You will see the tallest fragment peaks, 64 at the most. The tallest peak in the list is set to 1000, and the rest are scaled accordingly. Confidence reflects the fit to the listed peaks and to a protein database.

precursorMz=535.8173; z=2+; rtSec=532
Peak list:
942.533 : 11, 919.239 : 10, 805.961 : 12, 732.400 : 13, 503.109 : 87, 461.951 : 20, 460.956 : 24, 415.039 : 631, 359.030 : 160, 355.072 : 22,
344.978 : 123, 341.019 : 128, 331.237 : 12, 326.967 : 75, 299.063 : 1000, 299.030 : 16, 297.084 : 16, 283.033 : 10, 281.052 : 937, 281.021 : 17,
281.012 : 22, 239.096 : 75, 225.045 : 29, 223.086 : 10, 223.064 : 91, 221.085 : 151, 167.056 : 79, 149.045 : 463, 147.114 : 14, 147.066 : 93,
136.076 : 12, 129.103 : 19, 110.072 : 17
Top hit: KPIAGASDALK, probability 90%
Error: +6.4 ppm
Share of listed intensity explained: 2%
Taxon: Saccharomyces cerevisiae
Measured neutral mass: 1069.620 Da
Peak annotations:
129.103,y1-H2O
147.114,y1
331.237,y3
732.400,y8
942.533,y10

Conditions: The analysed material came from Saccharomyces cerevisiae. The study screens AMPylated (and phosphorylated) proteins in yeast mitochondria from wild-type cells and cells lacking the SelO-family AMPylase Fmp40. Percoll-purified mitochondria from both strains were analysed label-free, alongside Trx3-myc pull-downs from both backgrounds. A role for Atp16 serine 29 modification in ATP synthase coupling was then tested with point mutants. Sample details: material: mitochondria; genotype: fmp40 deletion; method: Orbitrap Exploris 480, DDA positive mode. For digestion, trypsin was used. Fragmented using HCD.